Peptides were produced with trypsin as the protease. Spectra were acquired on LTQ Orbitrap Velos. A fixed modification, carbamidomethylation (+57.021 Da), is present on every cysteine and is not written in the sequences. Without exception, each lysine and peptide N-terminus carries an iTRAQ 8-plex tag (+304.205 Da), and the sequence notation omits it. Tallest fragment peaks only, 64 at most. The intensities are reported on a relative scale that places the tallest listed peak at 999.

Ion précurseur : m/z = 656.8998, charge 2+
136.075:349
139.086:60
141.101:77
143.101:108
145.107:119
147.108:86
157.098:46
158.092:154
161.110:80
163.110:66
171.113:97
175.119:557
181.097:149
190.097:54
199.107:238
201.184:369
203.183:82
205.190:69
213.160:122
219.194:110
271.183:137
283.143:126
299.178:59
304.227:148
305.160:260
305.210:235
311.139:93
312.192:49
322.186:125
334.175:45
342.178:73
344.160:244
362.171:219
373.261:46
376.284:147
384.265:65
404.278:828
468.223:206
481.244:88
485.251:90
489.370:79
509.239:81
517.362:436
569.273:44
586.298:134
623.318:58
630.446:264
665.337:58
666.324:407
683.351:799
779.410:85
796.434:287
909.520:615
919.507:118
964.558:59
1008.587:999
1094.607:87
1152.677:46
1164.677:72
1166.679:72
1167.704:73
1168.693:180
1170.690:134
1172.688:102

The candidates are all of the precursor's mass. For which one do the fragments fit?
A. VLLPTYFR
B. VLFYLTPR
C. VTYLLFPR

A fits best. Matched b and y ions stand at 11 for A, 5 for B and 3 for C.

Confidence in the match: confident
Explained peaks: 404.278 is b1+; 683.351 is y5+; 909.520 is y7+; 175.119 is y1+; 517.362 is b2+; 666.324 is y5-NH3+; 136.075 is imm(Y); 796.434 is y6+; 630.446 is b3+; 305.160 is y2-NH3+; 344.160 is PTY-H2O internal; 199.107 is PT internal; 305.210 is intact tag; 362.171 is PTY internal; 468.223 is y3-NH3+; 158.092 is y1-NH3+; 181.097 is PT-H2O internal; 376.284 is a1+; 586.298 is y4+; 283.143 is YF-CO internal; 322.186 is y2+; 171.113 is PT-CO internal; 311.139 is YF internal; 485.251 is y3+; 779.410 is y6-NH3+; 509.239 is PTYF internal; 489.370 is a2+; 342.178 is y5++; 665.337 is y5-H2O+; 312.192 is LPT internal; 569.273 is y4-NH3+